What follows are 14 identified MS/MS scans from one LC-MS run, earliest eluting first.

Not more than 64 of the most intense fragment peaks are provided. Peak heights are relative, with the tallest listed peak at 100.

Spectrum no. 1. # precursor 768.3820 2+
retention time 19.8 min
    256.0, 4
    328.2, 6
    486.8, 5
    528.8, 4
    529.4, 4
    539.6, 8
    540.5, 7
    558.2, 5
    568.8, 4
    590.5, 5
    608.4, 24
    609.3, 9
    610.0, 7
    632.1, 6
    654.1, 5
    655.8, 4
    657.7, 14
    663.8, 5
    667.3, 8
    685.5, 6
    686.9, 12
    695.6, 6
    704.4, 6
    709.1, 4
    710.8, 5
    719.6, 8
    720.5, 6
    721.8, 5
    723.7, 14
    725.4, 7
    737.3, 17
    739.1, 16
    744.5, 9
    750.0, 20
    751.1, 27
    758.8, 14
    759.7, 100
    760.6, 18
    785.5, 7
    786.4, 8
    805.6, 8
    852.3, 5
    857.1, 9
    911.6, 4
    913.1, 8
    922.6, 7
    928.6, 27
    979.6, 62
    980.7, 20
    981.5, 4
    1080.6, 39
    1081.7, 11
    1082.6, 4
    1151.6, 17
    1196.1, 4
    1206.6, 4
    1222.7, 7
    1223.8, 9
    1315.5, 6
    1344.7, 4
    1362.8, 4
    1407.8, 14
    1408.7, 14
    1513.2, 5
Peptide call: KGQAATGAQDQAYAR
Conf.: 0.99
Backbone bonds with an ion: 8 of 14
What each peak is:
mz,ion
608.4,y_5
922.6,y_8
979.6,y_9
1080.6,y_10
1151.6,y_11
1222.7,y_12
1407.8,y_14
704.4,y_14++
685.5,b_8
928.6,b_10
590.5,y_5-H2O
911.6,b_10-NH3
1344.7,b_14-NH3
529.4,a_6
785.5,a_9
759.7,prec-H2O++
609.3,y_5 13C
980.7,y_9 13C
1081.7,y_10 13C
1408.7,y_14 13C

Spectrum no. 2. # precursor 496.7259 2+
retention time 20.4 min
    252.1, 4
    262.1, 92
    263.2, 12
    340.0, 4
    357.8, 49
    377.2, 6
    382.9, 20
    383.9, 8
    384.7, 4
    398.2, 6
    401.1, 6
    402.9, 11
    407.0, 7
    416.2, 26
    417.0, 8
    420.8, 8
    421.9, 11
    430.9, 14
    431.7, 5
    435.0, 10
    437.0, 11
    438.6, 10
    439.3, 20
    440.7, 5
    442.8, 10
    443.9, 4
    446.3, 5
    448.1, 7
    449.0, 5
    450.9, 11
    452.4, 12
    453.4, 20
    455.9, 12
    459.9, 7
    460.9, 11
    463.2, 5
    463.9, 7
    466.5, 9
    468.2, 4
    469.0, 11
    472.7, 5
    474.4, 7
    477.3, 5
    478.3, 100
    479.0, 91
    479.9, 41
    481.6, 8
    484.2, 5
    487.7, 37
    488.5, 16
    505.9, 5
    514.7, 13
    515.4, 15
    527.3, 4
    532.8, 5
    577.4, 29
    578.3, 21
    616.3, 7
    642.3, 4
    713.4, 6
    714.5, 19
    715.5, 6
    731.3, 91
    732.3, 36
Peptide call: DYHVTDSR
Conf.: 0.95
Backbone bonds with an ion: 6 of 7
What each peak is:
mz,ion
262.1,y_2
377.2,y_3
478.3,y_4
577.4,y_5
714.5,y_6
357.8,y_6++
439.3,y_7++
416.2,b_3
515.4,b_4
616.3,b_5
731.3,b_6
398.2,b_3-H2O
713.4,b_6-H2O
487.7,prec-H2O++
417.0,b_3 13C
715.5,y_6 13C
732.3,b_6 13C

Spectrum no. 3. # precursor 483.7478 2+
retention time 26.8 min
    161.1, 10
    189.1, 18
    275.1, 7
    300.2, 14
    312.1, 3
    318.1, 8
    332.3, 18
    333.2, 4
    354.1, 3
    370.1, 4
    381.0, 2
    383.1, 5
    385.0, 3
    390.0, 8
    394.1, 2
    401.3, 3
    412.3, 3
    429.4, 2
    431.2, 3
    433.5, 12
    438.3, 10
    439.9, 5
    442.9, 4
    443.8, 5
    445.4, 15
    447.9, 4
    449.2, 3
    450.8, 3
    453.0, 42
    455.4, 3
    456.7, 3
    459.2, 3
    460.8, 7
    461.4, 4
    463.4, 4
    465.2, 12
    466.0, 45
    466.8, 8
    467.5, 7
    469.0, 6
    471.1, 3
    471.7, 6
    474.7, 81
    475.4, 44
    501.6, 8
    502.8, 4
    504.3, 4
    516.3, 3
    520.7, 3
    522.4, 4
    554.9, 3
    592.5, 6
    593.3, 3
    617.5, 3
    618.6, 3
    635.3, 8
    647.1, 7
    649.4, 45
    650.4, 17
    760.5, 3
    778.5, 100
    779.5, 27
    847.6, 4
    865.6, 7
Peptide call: TSEGFIGGAK
Conf.: 0.98
Backbone bonds with an ion: 6 of 9
What each peak is:
mz,ion
332.3,y_4
445.4,y_5
592.5,y_6
649.4,y_7
778.5,y_8
390.0,y_8++
865.6,y_9
433.5,y_9++
189.1,b_2
318.1,b_3
522.4,b_5
635.3,b_6
760.5,y_8-H2O
300.2,b_3-H2O
504.3,b_5-H2O
161.1,a_2
474.7,prec-H2O++
650.4,y_7 13C
779.5,y_8 13C

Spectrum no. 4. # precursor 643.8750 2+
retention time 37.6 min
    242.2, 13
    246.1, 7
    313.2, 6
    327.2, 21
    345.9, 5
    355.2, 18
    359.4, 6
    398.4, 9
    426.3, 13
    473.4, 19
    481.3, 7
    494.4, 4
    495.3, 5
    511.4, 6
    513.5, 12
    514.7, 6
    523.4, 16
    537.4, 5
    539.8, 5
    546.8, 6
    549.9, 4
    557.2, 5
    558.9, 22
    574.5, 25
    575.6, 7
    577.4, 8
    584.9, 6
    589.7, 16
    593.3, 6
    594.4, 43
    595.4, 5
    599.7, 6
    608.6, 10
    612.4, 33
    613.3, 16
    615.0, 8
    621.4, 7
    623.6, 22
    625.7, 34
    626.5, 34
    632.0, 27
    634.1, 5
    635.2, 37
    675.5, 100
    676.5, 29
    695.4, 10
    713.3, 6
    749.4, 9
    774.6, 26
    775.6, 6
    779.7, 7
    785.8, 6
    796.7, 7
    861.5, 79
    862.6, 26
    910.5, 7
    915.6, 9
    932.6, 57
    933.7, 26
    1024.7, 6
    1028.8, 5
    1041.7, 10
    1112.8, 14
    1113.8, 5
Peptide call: VAAIASVTTNIAR
Conf.: 0.99
Backbone bonds with an ion: 11 of 12
What each peak is:
mz,ion
246.1,y_2
359.4,y_3
473.4,y_4
574.5,y_5
675.5,y_6
774.6,y_7
861.5,y_8
932.6,y_9
523.4,y_10++
558.9,y_11++
242.2,b_3
355.2,b_4
426.3,b_5
612.4,b_7
1041.7,b_11
1112.8,b_12
915.6,y_9-NH3
495.3,b_6-H2O
695.4,b_8-H2O
910.5,b_10-H2O
1024.7,b_11-NH3
327.2,a_4
398.4,a_5
594.4,y_12++ or b_7-H2O
635.2,prec-H2O++
575.6,y_5 13C
613.3,b_7 13C
676.5,y_6 13C
775.6,y_7 13C
862.6,y_8 13C
933.7,y_9 13C
1113.8,b_12 13C

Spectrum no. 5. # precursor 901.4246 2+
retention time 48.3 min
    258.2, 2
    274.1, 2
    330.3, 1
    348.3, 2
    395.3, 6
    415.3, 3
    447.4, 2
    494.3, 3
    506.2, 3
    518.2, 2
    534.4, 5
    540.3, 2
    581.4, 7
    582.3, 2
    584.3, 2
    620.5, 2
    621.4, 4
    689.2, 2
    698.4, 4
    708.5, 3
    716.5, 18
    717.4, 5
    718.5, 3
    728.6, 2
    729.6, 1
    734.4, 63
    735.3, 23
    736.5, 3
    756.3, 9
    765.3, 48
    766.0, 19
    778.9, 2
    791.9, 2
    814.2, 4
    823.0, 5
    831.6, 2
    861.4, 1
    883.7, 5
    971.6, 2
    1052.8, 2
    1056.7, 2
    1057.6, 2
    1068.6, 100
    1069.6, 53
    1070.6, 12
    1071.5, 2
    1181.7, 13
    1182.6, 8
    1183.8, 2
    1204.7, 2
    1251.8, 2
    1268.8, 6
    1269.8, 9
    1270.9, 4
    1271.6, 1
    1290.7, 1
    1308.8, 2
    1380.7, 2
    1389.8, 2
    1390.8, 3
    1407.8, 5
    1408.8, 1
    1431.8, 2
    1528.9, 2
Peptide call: TGDPYSLPNEFSVGYR
Conf.: 0.99
Backbone bonds with an ion: 9 of 15
What each peak is:
mz,ion
395.3,y_3
494.3,y_4
581.4,y_5
728.6,y_6
1068.6,y_9
1181.7,y_10
1268.8,y_11
1431.8,y_12
765.3,y_13++
534.4,b_5
621.4,b_6
734.4,b_7
1407.8,b_13
756.3,y_13-H2O++
716.5,b_7-H2O
1057.6,b_10-NH3
1389.8,b_13-H2O
1390.8,b_13-NH3
506.2,a_5
582.3,y_5 13C
729.6,y_6 13C
735.3,b_7 13C
1069.6,y_9 13C
1182.6,y_10 13C
1408.8,b_13 13C

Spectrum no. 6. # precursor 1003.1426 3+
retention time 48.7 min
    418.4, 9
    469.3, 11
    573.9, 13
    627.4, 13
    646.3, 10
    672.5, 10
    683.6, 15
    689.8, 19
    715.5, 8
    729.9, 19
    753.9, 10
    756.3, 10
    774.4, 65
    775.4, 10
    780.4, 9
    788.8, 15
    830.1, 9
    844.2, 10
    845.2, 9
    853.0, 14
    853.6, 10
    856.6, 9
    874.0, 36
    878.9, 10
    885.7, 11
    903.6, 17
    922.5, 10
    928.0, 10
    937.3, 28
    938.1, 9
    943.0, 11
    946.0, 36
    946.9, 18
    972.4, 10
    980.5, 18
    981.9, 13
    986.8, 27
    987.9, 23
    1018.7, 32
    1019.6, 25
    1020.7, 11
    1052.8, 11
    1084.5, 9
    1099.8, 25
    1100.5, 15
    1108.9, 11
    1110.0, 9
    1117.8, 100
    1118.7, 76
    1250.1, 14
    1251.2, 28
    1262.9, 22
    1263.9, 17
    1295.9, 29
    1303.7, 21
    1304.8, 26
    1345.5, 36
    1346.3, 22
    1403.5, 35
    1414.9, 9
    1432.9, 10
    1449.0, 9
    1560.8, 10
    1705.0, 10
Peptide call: VTSHPAVQDDLVNAGAEWVDEPC[Carbamidomethyl]VVDGK
Conf.: 0.90
Backbone bonds with an ion: 10 of 27
What each peak is:
mz,ion
418.4,y_4
774.4,y_7
903.6,y_8
1018.7,y_9
1303.7,y_11
1432.9,y_12
1560.8,y_14
1262.9,b_12
788.8,b_16++
1705.0,b_17
853.0,b_17++
946.0,b_18++
1295.9,b_24++
1345.5,b_25++
885.7,y_8-H2O
1099.8,y_10-H2O
1414.9,y_12-H2O
844.2,b_17-H2O++
986.8,b_19-H2O++
1108.9,b_21-H2O++
1117.8,y_10 or b_21++
775.4,y_7 13C
1019.6,y_9 13C
1263.9,b_12 13C

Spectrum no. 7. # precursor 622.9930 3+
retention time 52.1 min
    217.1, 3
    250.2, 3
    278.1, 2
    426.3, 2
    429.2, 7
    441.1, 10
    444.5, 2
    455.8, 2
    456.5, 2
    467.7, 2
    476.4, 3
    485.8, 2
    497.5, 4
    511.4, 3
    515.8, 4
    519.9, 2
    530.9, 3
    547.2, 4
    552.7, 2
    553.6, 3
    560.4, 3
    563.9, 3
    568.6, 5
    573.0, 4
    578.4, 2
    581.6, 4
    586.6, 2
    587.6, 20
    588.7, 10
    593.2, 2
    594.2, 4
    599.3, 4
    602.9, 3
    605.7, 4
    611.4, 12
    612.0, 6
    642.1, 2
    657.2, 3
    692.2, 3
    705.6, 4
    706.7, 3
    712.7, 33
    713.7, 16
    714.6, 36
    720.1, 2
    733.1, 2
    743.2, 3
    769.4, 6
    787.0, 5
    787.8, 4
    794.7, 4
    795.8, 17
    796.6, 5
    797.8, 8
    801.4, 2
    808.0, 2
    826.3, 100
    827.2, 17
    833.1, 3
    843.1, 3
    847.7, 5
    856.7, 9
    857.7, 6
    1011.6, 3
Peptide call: SEGGLGEMHIPLVADITK
Conf.: 0.99
Backbone bonds with an ion: 6 of 17
What each peak is:
mz,ion
547.2,y_5
856.7,y_8
712.7,y_13++
797.8,y_15++
826.3,y_16++
217.1,b_2
611.4,b_12++
857.7,y_8 13C

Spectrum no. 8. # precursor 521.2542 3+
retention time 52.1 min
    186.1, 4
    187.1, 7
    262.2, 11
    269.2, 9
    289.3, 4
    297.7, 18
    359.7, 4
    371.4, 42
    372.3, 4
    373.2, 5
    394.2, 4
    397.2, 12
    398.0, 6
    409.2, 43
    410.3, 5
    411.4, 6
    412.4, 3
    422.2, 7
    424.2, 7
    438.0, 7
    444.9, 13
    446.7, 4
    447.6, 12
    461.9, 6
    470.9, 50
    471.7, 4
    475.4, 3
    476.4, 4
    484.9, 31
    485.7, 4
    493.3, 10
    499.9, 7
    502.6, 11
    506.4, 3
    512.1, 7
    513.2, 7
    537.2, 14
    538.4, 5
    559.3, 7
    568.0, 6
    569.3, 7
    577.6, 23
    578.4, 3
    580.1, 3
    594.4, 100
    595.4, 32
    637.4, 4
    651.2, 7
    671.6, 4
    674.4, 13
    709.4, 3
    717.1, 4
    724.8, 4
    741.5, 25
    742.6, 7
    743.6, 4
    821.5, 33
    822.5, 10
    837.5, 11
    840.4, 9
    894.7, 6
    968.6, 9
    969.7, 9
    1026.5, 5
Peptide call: IKDAMDFFGQFSR
Conf.: 0.99
Backbone bonds with an ion: 8 of 12
What each peak is:
mz,ion
262.2,y_2
409.2,y_3
269.2,y_4++
594.4,y_5
297.7,y_5++
741.5,y_6
371.4,y_6++
444.9,y_7++
502.6,y_8++
724.8,y_12++
674.4,b_6
821.5,b_7
968.6,b_8
484.9,b_8++
577.6,b_10++
493.3,y_8-H2O++
595.4,y_5 13C
742.6,y_6 13C
822.5,b_7 13C

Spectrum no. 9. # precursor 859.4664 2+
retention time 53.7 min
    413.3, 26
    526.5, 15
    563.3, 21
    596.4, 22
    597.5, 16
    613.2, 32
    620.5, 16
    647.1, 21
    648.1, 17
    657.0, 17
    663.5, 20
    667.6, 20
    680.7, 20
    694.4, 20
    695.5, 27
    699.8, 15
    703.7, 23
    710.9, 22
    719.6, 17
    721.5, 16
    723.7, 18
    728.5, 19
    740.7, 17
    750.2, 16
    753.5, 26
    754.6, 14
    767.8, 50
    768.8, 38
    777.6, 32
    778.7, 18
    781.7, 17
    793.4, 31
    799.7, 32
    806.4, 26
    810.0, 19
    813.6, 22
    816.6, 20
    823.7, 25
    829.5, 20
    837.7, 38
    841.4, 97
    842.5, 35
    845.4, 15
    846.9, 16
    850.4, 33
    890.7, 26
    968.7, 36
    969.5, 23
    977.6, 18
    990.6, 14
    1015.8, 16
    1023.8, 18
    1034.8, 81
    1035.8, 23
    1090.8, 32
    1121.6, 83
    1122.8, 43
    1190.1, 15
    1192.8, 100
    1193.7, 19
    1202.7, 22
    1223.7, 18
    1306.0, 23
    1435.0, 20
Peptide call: LGIELASGSIDVLDSTK
Conf.: 0.95
Backbone bonds with an ion: 9 of 16
What each peak is:
mz,ion
563.3,y_5
777.6,y_7
890.7,y_8
977.6,y_9
1034.8,y_10
1121.6,y_11
1192.8,y_12
1306.0,y_13
1435.0,y_14
413.3,b_4
526.5,b_5
723.7,b_8-H2O
850.4,prec-H2O++
778.7,y_7 13C
1035.8,y_10 13C
1193.7,y_12 13C

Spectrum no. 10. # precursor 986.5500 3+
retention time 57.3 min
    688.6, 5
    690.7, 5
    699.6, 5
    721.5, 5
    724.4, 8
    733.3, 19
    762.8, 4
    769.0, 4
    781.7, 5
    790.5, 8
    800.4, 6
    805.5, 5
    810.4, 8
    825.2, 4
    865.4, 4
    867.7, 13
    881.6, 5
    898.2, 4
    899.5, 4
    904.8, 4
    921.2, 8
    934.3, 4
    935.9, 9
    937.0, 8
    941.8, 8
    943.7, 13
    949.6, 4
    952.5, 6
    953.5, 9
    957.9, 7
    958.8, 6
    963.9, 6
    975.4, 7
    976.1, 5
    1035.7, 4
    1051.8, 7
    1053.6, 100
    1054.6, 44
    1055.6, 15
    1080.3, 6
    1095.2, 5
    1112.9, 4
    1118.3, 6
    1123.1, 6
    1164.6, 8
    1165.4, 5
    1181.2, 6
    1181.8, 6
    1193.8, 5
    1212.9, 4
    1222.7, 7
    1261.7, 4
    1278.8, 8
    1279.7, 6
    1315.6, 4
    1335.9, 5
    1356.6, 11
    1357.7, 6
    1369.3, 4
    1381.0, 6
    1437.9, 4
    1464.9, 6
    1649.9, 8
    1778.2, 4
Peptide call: EIDRPAAQVALNWLAQKPGVTSPLVGAR
Conf.: 0.98
Backbone bonds with an ion: 11 of 27
What each peak is:
mz,ion
699.6,y_7
800.4,y_8
899.5,y_9
1053.6,y_11
1181.8,y_12
1381.0,y_14
867.7,y_25+++
943.7,y_27+++
1051.8,b_10
1464.9,b_13
733.3,b_13++
1356.6,b_26++
1035.7,y_11-H2O
1261.7,b_12-NH3
1278.8,b_12 or b_24++
1054.6,y_11 13C

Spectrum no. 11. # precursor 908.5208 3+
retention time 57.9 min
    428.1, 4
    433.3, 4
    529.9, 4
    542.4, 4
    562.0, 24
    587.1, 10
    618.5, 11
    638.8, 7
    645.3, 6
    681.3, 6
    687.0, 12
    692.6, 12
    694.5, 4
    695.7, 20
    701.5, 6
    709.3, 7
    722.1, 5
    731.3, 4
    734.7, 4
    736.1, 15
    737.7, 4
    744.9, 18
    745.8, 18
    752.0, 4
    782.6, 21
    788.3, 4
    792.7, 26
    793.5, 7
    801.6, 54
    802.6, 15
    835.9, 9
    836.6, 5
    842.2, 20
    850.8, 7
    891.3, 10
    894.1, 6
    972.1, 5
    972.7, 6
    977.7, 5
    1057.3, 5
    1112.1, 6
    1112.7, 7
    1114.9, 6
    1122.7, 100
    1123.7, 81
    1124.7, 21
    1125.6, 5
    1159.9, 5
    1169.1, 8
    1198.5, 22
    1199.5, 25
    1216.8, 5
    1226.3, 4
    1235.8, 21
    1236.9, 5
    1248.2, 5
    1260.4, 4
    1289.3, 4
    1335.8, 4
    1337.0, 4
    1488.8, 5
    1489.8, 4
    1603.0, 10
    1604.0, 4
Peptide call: TVQPAPARPSVDGIVIPDQPLALLQK
Conf.: 0.90
Backbone bonds with an ion: 9 of 25
What each peak is:
mz,ion
782.6,y_7
1122.7,y_10
562.0,y_10++
1235.8,y_11
618.5,y_11++
1198.5,y_23++
842.2,y_24+++
695.7,b_14++
1488.8,b_15
744.9,b_15++
801.6,b_16++
1112.1,b_22++
1169.1,b_23++
1289.3,b_25++
1603.0,y_15-NH3
736.1,b_15-H2O++
792.7,b_16-H2O++
1123.7,y_10 13C
1236.9,y_11 13C
1489.8,b_15 13C
1604.0,y_15-NH3 13C

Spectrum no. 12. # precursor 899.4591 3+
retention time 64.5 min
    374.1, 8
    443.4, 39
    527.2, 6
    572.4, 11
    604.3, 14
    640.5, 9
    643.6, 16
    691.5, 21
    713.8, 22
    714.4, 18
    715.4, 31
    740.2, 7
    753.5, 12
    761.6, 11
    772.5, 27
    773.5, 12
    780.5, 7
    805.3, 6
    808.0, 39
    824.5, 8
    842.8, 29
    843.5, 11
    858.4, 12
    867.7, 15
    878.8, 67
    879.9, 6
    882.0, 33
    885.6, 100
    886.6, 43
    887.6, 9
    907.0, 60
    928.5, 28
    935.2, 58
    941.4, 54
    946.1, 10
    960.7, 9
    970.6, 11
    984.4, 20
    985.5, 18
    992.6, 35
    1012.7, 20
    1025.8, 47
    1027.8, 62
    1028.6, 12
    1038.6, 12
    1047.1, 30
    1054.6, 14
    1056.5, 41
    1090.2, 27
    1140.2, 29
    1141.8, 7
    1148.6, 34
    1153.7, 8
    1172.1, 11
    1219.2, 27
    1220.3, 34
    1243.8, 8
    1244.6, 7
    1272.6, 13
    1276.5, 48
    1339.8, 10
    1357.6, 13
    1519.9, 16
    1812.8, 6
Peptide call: AAC[Carbamidomethyl]AVGIAGAVAAC[Carbamidomethyl]GGPEDIPC[Carbamidomethyl]ILAALK
Conf.: 0.90
Backbone bonds with an ion: 9 of 27
What each peak is:
mz,ion
885.6,y_8
443.4,y_8++
1339.8,y_12
878.8,y_17++
1027.8,y_21++
374.1,b_4
714.4,b_8
941.4,b_11
1012.7,b_12
1243.8,b_14
1357.6,b_16
1219.2,b_26++
753.5,b_9-H2O
824.5,b_10-H2O
946.1,b_21-H2O++
886.6,y_8 13C

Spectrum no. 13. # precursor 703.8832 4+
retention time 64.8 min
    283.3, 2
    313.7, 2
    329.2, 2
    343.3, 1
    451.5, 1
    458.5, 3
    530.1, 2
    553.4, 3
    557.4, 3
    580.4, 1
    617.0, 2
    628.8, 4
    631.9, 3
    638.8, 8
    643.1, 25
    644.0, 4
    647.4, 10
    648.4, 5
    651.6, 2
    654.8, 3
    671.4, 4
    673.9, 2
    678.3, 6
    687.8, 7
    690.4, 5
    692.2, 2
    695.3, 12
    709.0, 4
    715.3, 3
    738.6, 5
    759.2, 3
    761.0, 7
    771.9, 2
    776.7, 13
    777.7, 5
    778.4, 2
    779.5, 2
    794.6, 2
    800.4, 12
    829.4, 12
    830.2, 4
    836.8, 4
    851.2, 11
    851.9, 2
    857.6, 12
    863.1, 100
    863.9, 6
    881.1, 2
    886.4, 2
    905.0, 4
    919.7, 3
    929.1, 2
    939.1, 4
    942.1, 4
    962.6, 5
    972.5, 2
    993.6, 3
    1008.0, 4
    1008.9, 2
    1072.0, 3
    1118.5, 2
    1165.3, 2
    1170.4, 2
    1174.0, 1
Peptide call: LLTSANAEIQALAAHAIANLSLHAENR
Conf.: 0.90
Backbone bonds with an ion: 8 of 26
What each peak is:
mz,ion
759.2,y_14++
851.2,y_16++
886.4,y_17++
776.7,y_22+++
829.4,y_24+++
863.1,y_25+++
671.4,b_7
800.4,b_8

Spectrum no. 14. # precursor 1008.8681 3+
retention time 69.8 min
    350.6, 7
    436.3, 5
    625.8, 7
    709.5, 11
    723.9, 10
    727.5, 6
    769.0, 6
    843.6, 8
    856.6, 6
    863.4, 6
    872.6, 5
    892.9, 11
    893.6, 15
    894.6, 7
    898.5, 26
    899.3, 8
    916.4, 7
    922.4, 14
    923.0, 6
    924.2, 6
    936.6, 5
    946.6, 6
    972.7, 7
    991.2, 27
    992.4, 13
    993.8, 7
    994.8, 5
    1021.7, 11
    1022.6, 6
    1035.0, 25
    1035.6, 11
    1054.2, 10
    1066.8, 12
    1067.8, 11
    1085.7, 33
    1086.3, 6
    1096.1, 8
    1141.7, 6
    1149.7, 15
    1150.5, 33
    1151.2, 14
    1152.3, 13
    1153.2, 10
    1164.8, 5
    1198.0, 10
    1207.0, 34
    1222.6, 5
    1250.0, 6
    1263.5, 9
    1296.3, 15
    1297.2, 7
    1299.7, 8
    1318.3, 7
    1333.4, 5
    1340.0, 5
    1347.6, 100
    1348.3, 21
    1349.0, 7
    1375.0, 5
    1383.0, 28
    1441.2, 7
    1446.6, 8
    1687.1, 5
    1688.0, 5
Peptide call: TC[Carbamidomethyl]APALLETPERPLVELLQGIWTSMAK
Conf.: 0.85
Backbone bonds with an ion: 8 of 26
What each peak is:
mz,ion
436.3,y_4
893.6,y_8
1021.7,y_9
843.6,y_15++
1035.0,y_18++
723.9,y_19+++
1149.7,y_20++
898.5,y_24+++
727.5,b_7
856.6,b_8
1340.0,b_12
1066.8,b_19++
709.5,b_7-H2O
993.8,b_18-H2O++
1086.3,b_20-H2O++
894.6,y_8 13C
1022.6,y_9 13C

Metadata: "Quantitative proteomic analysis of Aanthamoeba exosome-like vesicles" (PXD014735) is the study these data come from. Origin (species): Acanthamoeba castellanii. The study characterises extracellular vesicles released by the free-living amoeba Acanthamoeba castellanii and tests their effects on host cells. Vesicles purified from culture supernatant were profiled by label-free LC-MS/MS proteomics in a single run. The peptides come from proteins digested with trypsin. Instrument: LTQ Orbitrap; fragmentation: CID. Fragments were measured at unit resolution, so match them within 0.5 m/z.